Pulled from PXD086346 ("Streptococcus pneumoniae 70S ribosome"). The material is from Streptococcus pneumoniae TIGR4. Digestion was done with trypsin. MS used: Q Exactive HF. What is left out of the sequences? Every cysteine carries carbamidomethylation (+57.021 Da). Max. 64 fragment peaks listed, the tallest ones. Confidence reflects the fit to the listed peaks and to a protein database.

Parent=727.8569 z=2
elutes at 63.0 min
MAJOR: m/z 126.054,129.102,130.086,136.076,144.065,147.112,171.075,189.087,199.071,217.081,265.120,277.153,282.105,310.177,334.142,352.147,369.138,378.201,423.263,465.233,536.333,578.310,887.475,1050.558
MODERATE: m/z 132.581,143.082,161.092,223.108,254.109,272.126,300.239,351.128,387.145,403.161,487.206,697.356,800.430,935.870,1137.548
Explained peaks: 147.112 (y1 +K), 310.177 (y2 +Y), 423.263 (y3 +I), 887.475 (y7), 1050.558 (y8 +Y), 217.081 (b2 +DT), 129.102 (y1-H2O), 130.086 (y1-NH3), 199.071 (b2-H2O), 387.145 (b4-H2O), 189.087 (a2), 265.120 (internal-TY), 277.153 (internal-YL), 334.142 (internal-TSY-H2O), 352.147 (internal-TSY), 378.201 (internal-TYL), 465.233 (internal-STYL), 136.076 (imm. Y)
Candidates, best first:
1. DTTSYSTYLIYK (confidence 0.99)
Mods: none
Molecular formula: C67H99N13O23
Backbone bonds with an ion: 6 of 11
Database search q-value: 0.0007
From protein: Conserved domain protein (SP_1363, A0A0H2UQG8)
Species: Streptococcus pneumoniae
Neutral mass: 1453.699 Da
Residues the ladder does not order: D1-T2, T3-S4, S6-L9